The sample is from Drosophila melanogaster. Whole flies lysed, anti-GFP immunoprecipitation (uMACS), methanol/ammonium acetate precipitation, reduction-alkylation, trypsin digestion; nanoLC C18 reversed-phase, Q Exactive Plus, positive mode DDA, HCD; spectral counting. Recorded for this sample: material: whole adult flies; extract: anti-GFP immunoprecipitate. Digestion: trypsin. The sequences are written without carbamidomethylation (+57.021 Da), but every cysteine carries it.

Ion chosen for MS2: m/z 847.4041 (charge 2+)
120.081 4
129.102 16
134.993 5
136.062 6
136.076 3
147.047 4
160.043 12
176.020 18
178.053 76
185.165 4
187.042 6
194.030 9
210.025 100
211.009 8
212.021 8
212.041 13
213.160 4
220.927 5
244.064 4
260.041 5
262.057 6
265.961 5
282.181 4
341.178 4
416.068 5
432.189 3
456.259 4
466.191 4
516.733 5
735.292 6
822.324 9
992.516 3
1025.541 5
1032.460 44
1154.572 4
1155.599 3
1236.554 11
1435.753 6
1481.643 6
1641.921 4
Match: VISSAGFPISPGDCMR - 90%
Modifications: only the fixed ones | Theoretical neutral mass: 1692.7964 Da | Mass error: -1.6 ppm | Explained intensity: 22% | Bonds covered: 6 of 15 | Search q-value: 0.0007 | Species: Drosophila melanogaster | Neutral mass: 1692.794 Da | Stretches of unproven order: V1-I2, S3-A5, G6-F7, P8-I9, P11-D13, C14-R16
Assignments:
120.081 4 imm. F
129.102 16 ?
134.993 5 ?
136.062 6 ?
136.076 3 ?
147.047 4 ?
160.043 12 ?
176.020 18 ?
178.053 76 ?
185.165 4 a2
187.042 6 ?
194.030 9 ?
210.025 100 ?
211.009 8 ?
212.021 8 ?
212.041 13 ?
213.160 4 b2
220.927 5 ?
244.064 4 ?
260.041 5 ?
262.057 6 ?
265.961 5 ?
282.181 4 b3-H2O
341.178 4 ?
416.068 5 ?
432.189 3 ?
456.259 4 ?
466.191 4 y3
516.733 5 y9 2+
735.292 6 y6
822.324 9 y7
992.516 3 ?
1025.541 5 ?
1032.460 44 y9
1154.572 4 ?
1155.599 3 ?
1236.554 11 y11
1435.753 6 ?
1481.643 6 y14
1641.921 4 ?